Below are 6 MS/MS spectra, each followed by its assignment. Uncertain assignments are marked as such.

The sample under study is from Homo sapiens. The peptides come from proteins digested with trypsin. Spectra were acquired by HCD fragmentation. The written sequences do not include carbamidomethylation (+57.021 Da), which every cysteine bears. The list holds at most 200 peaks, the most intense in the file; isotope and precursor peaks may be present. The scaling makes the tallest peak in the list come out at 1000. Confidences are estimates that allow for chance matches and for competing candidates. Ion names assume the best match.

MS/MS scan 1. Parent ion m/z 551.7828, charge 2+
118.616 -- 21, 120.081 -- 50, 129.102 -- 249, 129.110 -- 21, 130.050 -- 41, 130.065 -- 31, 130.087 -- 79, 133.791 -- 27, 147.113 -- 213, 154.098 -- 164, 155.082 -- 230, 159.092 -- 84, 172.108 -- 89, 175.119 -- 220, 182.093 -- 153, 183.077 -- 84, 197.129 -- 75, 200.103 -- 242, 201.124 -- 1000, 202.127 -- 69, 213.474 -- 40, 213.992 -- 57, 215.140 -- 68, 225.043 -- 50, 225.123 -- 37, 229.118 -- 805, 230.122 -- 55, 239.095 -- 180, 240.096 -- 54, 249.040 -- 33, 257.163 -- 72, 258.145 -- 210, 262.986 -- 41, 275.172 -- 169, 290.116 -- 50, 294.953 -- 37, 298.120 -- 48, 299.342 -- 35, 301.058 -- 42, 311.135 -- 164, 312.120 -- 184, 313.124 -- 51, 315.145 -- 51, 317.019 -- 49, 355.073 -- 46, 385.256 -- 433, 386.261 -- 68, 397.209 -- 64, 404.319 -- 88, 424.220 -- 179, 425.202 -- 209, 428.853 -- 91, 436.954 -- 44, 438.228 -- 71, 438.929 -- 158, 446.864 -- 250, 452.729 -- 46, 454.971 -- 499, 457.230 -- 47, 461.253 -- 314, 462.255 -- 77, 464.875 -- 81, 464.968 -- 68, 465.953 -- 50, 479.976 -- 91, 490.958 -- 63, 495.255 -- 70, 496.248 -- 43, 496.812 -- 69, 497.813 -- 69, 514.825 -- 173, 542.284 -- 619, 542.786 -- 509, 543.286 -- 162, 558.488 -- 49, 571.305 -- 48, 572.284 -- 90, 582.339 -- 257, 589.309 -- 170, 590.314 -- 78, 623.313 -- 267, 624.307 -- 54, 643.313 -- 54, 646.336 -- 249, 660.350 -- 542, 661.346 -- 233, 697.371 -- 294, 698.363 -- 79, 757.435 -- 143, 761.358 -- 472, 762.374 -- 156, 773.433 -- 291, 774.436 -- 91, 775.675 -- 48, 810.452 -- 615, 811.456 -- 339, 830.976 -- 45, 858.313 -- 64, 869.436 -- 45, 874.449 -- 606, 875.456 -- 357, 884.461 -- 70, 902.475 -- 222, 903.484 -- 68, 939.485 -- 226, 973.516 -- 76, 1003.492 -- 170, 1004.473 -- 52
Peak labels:
y1: 147.11
y2: 275.17
y3: 461.25
y4: 589.31
y5: 660.35
y6: 773.43
y7: 902.48
y8: 973.52
b2: 200.10
y1-H2O: 129.10
y1-NH3: 130.09
y2-H2O: 257.16
y2-NH3: 258.15
y4-NH3: 572.28
y5-NH3: 643.31
y7-H2O: 884.46
b2-H2O: 182.09
b2-NH3: 183.08
b3-H2O: 311.14
b3-NH3: 312.12
b4-H2O: 424.22
b4-NH3: 425.20
b5-H2O: 495.26
b5-NH3: 496.25
b6-H2O: 623.31
b6-NH3: 624.31
a2: 172.11
p-H2O(2+): 542.28
imm(W): 159.09
b3-NH3+i: 313.12
y3+i: 462.26
p-H2O(2+)+i: 542.79
p-H2O(2+)+2i: 543.29
y4+i: 590.31
y6+i: 774.44
y7+i: 903.48
Call: QAELAQWQK isolated at M+1 (0.90)
Calculated mass: 1100.5615 Da; Intensity explained: 37%; Bond coverage: 8 of 8; Taxon: Homo sapiens; Precursor neutral mass: 1101.551 Da (M+1 peak); Order taken from the database: none

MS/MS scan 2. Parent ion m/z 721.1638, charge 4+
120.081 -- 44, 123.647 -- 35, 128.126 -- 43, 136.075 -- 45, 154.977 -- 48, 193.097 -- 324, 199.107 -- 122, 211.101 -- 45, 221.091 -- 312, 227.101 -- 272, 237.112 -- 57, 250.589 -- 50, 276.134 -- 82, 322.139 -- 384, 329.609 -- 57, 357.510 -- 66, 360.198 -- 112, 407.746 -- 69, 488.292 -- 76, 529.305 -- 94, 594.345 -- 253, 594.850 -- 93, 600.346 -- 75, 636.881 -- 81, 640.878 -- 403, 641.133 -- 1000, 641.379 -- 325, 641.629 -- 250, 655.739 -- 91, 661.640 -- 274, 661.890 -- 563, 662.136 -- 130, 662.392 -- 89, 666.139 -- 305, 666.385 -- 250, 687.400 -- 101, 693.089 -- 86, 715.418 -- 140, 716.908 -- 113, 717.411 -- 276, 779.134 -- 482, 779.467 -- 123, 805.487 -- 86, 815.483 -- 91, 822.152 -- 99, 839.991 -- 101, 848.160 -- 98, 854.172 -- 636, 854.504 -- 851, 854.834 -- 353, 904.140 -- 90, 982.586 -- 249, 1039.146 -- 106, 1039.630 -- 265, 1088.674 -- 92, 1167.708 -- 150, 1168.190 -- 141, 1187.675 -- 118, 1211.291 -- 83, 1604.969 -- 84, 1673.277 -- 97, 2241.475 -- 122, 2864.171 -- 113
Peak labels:
y3: 360.20
y4: 488.29
y6: 715.42
y7(2+): 407.75
y10: 1187.68
y10(2+): 594.35
y17(2+): 982.59
y18(2+): 1039.15
y18(3+): 693.09
y19(2+): 1088.67
y21(2+): 1167.71
y23(3+): 854.17
y23(4+): 640.88
y24(4+): 666.14
b2: 221.09
b3: 322.14
a2: 193.10
p-NH3(4+): 716.91
imm(Y): 136.08
y10(2+)+i: 594.85
y23(4+)+i: 641.13
y23(4+)+2i: 641.38
y23(4+)+3i: 641.63
y24(4+)+i: 666.39
y23(3+)+i: 854.50
y23(3+)+2i: 854.83
Call: GYTPEGTVLTVRPPLLPYIVNIKGQR (0.90)
Calculated mass: 2880.6225 Da; Mass error: +1.2 ppm; Intensity explained: 60%; Bond coverage: 11 of 25; Taxon: Homo sapiens; Precursor neutral mass: 2880.626 Da; Order taken from the database: G1-Y2, P4-E5, G6-T7, T10-L16, P17-I19, N21-I22, G24-R26

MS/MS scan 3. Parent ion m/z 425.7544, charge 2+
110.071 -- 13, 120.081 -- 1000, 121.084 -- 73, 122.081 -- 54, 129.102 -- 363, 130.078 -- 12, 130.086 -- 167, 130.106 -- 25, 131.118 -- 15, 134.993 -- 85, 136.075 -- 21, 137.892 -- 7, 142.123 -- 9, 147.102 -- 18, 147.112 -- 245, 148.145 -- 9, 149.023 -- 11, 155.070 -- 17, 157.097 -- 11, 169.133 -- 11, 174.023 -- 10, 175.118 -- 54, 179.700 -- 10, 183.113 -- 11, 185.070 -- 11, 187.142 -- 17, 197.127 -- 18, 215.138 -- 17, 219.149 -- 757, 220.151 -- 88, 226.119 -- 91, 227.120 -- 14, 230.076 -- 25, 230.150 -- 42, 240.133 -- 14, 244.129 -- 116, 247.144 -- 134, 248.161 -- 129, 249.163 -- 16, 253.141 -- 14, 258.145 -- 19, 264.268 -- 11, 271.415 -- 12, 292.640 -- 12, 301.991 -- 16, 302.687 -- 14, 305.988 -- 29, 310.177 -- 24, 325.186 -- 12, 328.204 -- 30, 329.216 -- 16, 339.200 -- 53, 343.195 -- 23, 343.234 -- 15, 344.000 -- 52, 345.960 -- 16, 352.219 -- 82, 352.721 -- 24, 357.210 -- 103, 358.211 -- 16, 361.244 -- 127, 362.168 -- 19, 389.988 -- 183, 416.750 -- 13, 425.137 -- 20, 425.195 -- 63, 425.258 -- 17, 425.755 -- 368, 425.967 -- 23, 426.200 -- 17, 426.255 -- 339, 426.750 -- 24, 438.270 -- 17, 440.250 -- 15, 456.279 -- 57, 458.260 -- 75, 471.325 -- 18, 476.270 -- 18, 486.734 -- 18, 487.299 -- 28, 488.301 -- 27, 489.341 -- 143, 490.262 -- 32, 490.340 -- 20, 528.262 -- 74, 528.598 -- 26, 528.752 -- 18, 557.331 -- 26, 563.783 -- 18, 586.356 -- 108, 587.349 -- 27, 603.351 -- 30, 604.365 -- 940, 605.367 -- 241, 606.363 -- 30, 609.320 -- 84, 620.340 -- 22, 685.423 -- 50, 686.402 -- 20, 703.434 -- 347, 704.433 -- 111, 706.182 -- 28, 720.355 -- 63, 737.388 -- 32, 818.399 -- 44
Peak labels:
y1: 147.11
y2: 248.16
y3: 361.24
y4: 489.34
y5: 604.37
y5(2+): 302.69
y6: 703.43
y6(2+): 352.22
b2: 247.14
b3: 362.17
b4: 490.26
b5: 603.35
y1-H2O: 129.10
y1-NH3: 130.09
y2-H2O: 230.15
y3-H2O: 343.23
y4-H2O: 471.33
y5-H2O: 586.36
y5-NH3: 587.35
y6-H2O: 685.42
y6-NH3: 686.40
a2: 219.15
p-H2O(2+): 416.75
p(2+): 425.76
int(IT-CO): 187.14
int(IT-H2O): 197.13
int(IT): 215.14
int(DK): 244.13
int(VDK): 343.20
int(DKI): 357.21
int(VDKI): 456.28
int(DKIT): 458.26
imm(F): 120.08
imm(F)+i: 121.08
y1-H2O+i: 130.11
a2+i: 220.15
y2+i: 249.16
y6(2+)+i: 352.72
int(DKI)+i: 358.21
p(2+)+i: 426.26
y4+i: 490.34
y5+i: 605.37
y6+i: 704.43
Call: FVDKITK (0.99)
Calculated mass: 849.4960 Da; Mass error: -2.1 ppm; Intensity explained: 79%; Bond coverage: 6 of 6; Taxon: Homo sapiens; Precursor neutral mass: 849.494 Da; Order taken from the database: none

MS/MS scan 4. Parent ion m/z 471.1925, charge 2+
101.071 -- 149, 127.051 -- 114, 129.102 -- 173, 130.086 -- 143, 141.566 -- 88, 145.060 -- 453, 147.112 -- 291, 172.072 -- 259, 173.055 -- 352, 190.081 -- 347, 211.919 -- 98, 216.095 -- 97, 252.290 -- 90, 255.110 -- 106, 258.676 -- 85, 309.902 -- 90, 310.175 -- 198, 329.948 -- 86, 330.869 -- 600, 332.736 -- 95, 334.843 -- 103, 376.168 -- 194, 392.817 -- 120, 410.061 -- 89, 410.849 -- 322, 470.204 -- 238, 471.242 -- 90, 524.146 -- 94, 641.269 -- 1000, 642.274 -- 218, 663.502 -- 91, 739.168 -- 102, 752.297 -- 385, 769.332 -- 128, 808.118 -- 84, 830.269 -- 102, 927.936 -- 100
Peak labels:
y1: 147.11
y2: 310.18
y5: 641.27
y6: 769.33
b2: 173.06
y1-H2O: 129.10
y1-NH3: 130.09
y6-NH3: 752.30
a2: 145.06
int(GN): 172.07
imm(Q): 101.07
y5+i: 642.27
Call: N[Deamidated]GQGNCYK (0.98)
Calculated mass: 940.3709 Da; Mass error: -0.5 ppm; Intensity explained: 51%; Bond coverage: 4 of 7; Taxon: Homo sapiens; Precursor neutral mass: 940.370 Da; Order taken from the database: N1-G2, G4-C6

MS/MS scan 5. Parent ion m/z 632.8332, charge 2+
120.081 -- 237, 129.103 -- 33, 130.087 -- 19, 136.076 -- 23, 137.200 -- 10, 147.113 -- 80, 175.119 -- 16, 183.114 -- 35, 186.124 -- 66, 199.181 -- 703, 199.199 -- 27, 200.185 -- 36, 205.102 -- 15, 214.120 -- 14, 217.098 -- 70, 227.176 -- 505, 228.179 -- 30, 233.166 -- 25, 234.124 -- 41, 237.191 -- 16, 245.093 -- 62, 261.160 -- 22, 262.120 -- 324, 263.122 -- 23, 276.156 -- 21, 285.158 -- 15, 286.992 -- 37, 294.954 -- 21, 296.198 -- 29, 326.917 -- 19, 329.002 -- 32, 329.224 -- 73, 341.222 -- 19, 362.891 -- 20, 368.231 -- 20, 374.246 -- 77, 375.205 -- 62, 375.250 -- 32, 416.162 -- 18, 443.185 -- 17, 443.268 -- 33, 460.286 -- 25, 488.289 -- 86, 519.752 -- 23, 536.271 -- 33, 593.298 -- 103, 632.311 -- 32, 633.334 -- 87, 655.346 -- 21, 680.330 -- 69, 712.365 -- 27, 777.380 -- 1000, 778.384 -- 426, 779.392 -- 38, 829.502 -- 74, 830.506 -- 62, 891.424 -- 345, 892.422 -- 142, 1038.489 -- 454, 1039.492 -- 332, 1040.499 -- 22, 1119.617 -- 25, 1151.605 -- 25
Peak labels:
y1: 147.11
y2: 276.16
y4: 536.27
y5: 593.30
y6: 680.33
y7: 777.38
y8: 891.42
y9: 1038.49
y9(2+): 519.75
b2: 227.18
b3: 374.25
b4: 488.29
y1-H2O: 129.10
y1-NH3: 130.09
b6-NH3: 655.35
b7-NH3: 712.37
a2: 199.18
int(LF-CO): 233.17
int(FN-CO): 234.12
int(LF): 261.16
int(FN): 262.12
int(LFN): 375.21
imm(F): 120.08
imm(Y): 136.08
a2+i: 200.19
b2+i: 228.18
int(FN)+i: 263.12
b3+i: 375.25
y7+i: 778.38
y7+2i: 779.39
y8+i: 892.42
y9+i: 1039.49
y9+2i: 1040.50
Call: LLFNPSGPYQ[Deamidated]K (0.99)
Calculated mass: 1263.6499 Da; Mass error: +1.5 ppm; Intensity explained: 84%; Bond coverage: 8 of 10; Taxon: Homo sapiens; Precursor neutral mass: 1263.652 Da; Order taken from the database: P8-Y9

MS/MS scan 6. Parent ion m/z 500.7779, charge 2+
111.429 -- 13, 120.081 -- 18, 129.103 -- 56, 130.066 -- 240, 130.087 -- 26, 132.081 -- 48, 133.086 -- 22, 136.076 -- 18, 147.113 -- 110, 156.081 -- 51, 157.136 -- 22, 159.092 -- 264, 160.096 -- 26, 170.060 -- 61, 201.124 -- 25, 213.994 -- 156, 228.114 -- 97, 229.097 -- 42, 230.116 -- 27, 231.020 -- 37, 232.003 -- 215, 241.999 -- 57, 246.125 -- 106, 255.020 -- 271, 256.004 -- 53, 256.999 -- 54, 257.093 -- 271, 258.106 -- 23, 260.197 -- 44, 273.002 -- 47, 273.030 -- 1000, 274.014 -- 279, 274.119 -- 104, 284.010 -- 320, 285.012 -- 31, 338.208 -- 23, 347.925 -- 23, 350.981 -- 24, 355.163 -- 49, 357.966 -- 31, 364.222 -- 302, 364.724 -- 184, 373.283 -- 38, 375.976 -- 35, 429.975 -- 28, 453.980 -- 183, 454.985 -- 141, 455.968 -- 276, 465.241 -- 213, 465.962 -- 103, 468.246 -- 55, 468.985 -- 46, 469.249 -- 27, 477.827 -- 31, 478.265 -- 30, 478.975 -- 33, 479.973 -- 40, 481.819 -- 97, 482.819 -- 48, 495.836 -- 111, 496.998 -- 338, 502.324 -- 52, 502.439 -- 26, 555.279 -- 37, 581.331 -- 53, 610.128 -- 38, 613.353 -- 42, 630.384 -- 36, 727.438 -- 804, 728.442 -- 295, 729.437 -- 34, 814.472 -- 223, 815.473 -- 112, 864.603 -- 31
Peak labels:
y1: 147.11
y2: 260.20
y3: 373.28
y5: 630.38
y6: 727.44
y6(2+): 364.22
y7: 814.47
b2: 274.12
y1-H2O: 129.10
y1-NH3: 130.09
y5-NH3: 613.35
a2: 246.13
int(PQQ[Deamidated]): 355.16
int(PQQ[Deamidated]L): 468.25
int(PQQ[Deamidated]LL): 581.33
imm(W): 159.09
imm(W)+i: 160.10
y6(2+)+i: 364.72
int(PQQ[Deamidated]L)+i: 469.25
y6+i: 728.44
y7+i: 815.47
Call: WSPQQ[Deamidated]LLK (0.80); or WSPQ[Deamidated]QLLK (0.15)
Localization is not certain.
Taxon: Homo sapiens; Precursor neutral mass: 999.541 Da